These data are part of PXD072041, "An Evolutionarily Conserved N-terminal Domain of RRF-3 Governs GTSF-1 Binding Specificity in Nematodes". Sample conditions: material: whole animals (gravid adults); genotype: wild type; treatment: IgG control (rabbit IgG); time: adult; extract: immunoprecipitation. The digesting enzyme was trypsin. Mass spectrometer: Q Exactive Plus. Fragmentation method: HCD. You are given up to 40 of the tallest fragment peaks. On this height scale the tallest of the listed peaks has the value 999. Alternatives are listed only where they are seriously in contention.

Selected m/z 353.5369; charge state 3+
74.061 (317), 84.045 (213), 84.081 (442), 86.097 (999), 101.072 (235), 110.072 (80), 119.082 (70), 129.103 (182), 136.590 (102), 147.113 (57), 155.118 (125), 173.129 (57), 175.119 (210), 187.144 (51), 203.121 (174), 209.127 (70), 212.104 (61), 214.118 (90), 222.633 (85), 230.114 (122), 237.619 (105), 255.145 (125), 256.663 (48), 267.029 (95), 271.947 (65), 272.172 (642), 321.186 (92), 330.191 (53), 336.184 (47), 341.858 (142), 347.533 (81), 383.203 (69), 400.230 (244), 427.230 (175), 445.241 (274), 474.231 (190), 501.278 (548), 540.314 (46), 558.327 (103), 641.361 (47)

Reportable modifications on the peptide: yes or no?
No, nothing to report.

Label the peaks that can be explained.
{"74.061": "T immonium", "84.045": "Q-NH3 immonium", "84.081": "K-NH3 immonium", "86.097": "L/I immonium", "101.072": "Q immonium", "136.590": "y2++", "175.119": "y1", "212.104": "internal-TQ-H2O", "214.118": "b4-H2O++", "230.114": "internal-TQ", "255.145": "y2-NH3", "272.172": "y2", "321.186": "b6-H2O++", "330.191": "b6++", "347.533": "parent-H2O+++", "383.203": "y3-NH3", "400.230": "y3", "427.230": "b4-H2O", "445.241": "b4", "501.278": "y4", "540.314": "b5-H2O", "558.327": "b5", "641.361": "b6-H2O"}

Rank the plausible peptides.
KTQSLTQPR (very strong)

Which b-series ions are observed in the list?
b4, b5 and b6.

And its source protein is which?
SHSP domain-containing protein (WBGene00277147, A0A2A6CB77, Pristionchus pacificus), residues 135 to 143; the same sequence is also encoded elsewhere (other genes: 2).

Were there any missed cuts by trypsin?
1 skipped, after K1.